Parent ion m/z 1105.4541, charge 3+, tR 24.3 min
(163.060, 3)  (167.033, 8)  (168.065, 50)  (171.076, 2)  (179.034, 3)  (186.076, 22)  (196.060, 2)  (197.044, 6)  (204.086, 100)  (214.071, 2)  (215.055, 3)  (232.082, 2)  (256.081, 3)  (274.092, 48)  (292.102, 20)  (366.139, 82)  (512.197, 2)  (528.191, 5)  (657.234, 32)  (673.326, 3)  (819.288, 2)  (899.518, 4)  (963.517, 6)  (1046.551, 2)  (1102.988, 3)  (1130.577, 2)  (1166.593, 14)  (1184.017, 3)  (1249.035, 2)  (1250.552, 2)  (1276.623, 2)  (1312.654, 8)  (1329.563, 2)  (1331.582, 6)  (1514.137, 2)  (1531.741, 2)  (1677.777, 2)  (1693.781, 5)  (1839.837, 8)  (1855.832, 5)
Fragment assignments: no ion series assigned
Putative peptide: not identified

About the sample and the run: The sample was digested using trypsin. Peptides were fragmented with HCD.